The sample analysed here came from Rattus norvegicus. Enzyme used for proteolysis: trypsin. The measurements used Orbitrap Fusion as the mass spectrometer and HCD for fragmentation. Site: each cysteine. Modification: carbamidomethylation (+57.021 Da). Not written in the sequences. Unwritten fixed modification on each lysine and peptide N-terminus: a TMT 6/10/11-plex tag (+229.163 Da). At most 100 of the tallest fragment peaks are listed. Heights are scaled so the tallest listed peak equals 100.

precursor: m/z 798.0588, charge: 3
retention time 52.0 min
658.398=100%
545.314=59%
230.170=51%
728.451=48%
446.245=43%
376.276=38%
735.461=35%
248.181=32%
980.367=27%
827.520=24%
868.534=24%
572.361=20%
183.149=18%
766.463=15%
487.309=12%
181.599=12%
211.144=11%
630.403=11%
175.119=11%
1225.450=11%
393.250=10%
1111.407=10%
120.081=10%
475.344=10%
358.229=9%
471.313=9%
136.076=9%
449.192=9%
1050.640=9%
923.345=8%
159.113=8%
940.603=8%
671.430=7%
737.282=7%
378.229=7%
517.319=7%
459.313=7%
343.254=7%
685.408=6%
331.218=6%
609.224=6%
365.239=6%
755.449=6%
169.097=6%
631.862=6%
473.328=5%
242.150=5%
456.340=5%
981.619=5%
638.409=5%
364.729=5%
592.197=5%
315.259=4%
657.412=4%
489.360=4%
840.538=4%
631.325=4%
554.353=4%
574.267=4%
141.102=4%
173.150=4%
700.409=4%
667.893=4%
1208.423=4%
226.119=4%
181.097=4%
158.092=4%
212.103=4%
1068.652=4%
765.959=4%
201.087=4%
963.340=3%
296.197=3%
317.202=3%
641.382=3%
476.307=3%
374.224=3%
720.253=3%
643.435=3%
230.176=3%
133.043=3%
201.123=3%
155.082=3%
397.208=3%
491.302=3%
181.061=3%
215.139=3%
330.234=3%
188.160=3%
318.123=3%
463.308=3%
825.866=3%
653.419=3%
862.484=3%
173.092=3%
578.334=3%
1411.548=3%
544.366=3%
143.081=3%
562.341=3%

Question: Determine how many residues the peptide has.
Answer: It contains 20 residues.

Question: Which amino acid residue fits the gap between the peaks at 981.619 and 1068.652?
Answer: The gap is 87.033, which matches serine (S), residue mass 87.032.

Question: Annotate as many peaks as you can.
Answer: y(1) +R 175.119 | y(4) +GGC 449.192 | y(5) +C 609.224 | y(6) +Q 737.282 | y(8) +GE 923.345 | y(9) +G 980.367 | y(10) +M 1111.407 | y(11) +N 1225.450 | y(13) +SV 1411.548 | b(1) +T 331.218 | b(2) +D 446.245 | b(3) +V 545.314 | b(4) +I 658.398 | b(5) +P 755.449 | b(6) +L 868.534 | b(7) +L 981.619 | b(8) +S 1068.652 | y(1)-17 158.092 | y(2)-17 318.123 | y(5)-17 592.197 | y(6)-17 720.253 | y(9)-17 963.340 | y(11)-17 1208.423 | b(8)-18 1050.640 | a(3) 517.319 | a(4) 630.403 | a(6) 840.538 | C(cam) immonium 133.043 | cleaved tag 230.170

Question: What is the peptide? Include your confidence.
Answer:
#1 TDVIPLLSVNMGGEQCGGCR	99%

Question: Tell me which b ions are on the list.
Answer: b1, b2, b3, b4, b5, b6, b7 and b8.

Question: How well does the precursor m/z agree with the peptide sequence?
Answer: The mass error is -0.1 ppm, as the calculated m/z is 798.0589.